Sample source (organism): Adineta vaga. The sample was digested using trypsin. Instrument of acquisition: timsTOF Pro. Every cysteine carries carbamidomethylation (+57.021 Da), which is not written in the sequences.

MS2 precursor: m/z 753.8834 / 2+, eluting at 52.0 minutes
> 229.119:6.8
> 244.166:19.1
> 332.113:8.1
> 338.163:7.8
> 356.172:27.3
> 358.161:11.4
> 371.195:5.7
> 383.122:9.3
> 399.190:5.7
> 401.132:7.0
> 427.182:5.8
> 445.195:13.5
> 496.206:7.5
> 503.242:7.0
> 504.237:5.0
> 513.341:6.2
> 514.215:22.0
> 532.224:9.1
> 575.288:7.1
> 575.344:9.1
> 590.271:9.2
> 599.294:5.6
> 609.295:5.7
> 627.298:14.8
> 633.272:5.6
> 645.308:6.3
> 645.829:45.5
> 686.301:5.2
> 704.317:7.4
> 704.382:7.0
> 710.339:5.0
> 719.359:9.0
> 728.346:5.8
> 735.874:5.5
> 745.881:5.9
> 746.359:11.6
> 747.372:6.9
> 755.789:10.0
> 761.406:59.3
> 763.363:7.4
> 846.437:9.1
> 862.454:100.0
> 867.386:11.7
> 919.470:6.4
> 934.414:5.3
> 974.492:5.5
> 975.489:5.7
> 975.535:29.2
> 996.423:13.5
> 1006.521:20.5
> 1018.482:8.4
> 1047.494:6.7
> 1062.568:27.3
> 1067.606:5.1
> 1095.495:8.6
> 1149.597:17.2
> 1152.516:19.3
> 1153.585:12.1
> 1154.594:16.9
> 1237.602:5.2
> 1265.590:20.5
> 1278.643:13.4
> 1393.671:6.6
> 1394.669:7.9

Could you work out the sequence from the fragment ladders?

Precursor m/z 753.8834 at 2+ works out to 1505.752 Da neutral mass.

The y series is read from the C-terminus and starts from water plus a proton (19.018):
y 575.344: +556.326 = a stretch of undetermined residues
y 704.382: +129.038 = E
y 761.406: +57.024 = G
y 862.454: +101.048 = T
y 975.535: +113.081 = L/I
y 1062.568: +87.033 = S
y 1149.597: +87.029 = S
y 1278.643: +129.046 = E
y 1393.671: +115.028 = D
The last y ion falls 113.09 short of MH+, which corresponds to L/I

b series, read from the N-terminus, beginning at a proton (1.007):
b2 229.119: +228.112 = a gap that could be D + L/I, or E + V, or M + P
b3 358.161: +129.042 = E
b4 445.195: +87.034 = S
b5 532.224: +87.029 = S
b6 645.308: +113.084 = L/I
b7 746.359: +101.051 = T

Result: LDESSLTGE(556.326 Da), incomplete where a mass is shown. L = Leu or Ile.

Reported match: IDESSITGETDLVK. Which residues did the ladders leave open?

TDLVK accounts for the 556.326 gap (calc. 556.322).
Peptide mass: 1505.746 Da (calculated).

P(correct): 0.99
Fragment assignments: 575.344 -> y(5); 704.382 -> y(6) +E; 761.406 -> y(7) +G; 862.454 -> y(8) +T; 975.535 -> y(9) +I; 1062.568 -> y(10) +S; 1149.597 -> y(11) +S; 1278.643 -> y(12) +E; 1393.671 -> y(13) +D; 229.119 -> b(2) +ID; 358.161 -> b(3) +E; 445.195 -> b(4) +S; 532.224 -> b(5) +S; 645.308 -> b(6) +I; 746.359 -> b(7) +T; 427.182 -> b(4)-H2O; 514.215 -> b(5)-H2O; 627.298 -> b(6)-H2O; 728.346 -> b(7)-H2O; 1394.669 -> y(13) M+1